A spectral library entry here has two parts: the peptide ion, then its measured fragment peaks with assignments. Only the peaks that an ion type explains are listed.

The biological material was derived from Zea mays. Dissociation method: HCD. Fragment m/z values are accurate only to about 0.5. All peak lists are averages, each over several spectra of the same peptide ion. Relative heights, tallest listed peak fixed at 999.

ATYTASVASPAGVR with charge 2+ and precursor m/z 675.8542
135.99 698 imm. Y
145.17 68 a(2)
173.15 121 b(2)
175.13 175 y(1)
318.18 203 b(3)-H2O
336.22 74 b(3)
409.30 99 a(4)
419.24 151 b(4)-H2O
437.28 94 b(4)
482.42 115 y(5)-NH3
490.33 88 b(5)-H2O
499.37 288 y(5)
500.39 87 y(5) 13C
577.38 73 b(6)-H2O
586.43 438 y(6)
587.32 177 y(6) 13C
657.48 999 y(7)
658.45 268 y(7) 13C
666.96 77 precursor-H2O^2
756.52 351 y(8)
757.53 81 y(8) 13C
843.54 964 y(9)
844.55 288 y(9) 13C
914.59 588 y(10)
915.61 156 y(10) 13C
1015.68 338 y(11)
1016.64 122 y(11) 13C
Est. probability: 0.99

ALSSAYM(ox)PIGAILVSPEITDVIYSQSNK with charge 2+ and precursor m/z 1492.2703
129.20 302 y(1)-H2O
136.18 241 imm. Y
185.12 266 b(2)
348.29 324 y(3)
430.27 238 b(5)
476.40 228 y(4)
563.31 718 y(5)
564.31 283 y(5) 13C
712.41 288 a(7)
722.46 363 b(7)-H2O
726.45 912 y(6)
727.59 237 y(6) 13C
740.48 537 b(7)
741.40 243 b(7) 13C
839.53 614 y(7)
938.62 389 y(8)
939.54 263 y(8) 13C
1078.67 226 b(11)
1154.67 326 y(10)
1155.66 275 y(10) 13C
1580.93 999 y(14)
1581.92 907 y(14) 13C
1679.83 340 y(15)
1680.96 310 y(15) 13C
1793.03 436 y(16)
1794.04 295 y(16) 13C
Est. probability: 0.99

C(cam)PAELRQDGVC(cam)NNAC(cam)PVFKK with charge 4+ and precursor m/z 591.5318
147.16 141 y(1)
258.17 129 b(2)
275.23 290 y(2)
329.23 161 b(3)
422.38 312 y(3)
458.27 118 b(4)
514.47 509 b(9)^2
554.99 232 b(10)-H2O^2
563.93 553 b(10)^2
618.52 999 y(5)
643.97 306 b(11)^2
692.02 142 b(12)-H2O^2
758.09 273 b(13)^2
778.52 422 y(6)
779.55 165 y(6) 13C
793.66 149 b(14)^2
849.53 213 y(7)
953.65 119 y(16)^2
1027.54 147 b(9)
1126.61 249 b(10)
1127.62 129 b(10) 13C
Est. probability: 0.99